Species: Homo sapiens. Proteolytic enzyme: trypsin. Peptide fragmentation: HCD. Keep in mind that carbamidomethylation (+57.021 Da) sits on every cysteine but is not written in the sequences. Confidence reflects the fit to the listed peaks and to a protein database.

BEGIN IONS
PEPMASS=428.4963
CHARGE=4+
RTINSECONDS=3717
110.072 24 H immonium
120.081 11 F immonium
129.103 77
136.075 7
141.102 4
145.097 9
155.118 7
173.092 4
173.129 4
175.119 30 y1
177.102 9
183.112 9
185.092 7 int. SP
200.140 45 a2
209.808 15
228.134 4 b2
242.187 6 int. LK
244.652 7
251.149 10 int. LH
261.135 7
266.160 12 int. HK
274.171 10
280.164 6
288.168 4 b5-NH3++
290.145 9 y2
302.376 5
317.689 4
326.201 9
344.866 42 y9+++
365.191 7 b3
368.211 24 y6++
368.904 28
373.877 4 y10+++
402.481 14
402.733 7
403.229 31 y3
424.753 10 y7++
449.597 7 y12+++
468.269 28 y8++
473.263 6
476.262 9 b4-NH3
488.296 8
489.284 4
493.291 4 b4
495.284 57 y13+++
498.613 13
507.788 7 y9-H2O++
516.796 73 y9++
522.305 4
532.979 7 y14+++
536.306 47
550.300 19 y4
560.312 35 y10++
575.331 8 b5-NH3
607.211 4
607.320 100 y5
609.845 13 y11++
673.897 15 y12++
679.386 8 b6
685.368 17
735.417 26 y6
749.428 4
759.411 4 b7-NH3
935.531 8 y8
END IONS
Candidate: NLHKVSPSLKGFLDR 99%
Modifications: none
Matched intensity: 67%
Backbone bonds with an ion: 14 of 14
From protein: Serine/threonine-protein kinase PAK 4 (PAK4, O96013)
Location: 537-551
Taxon: Homo sapiens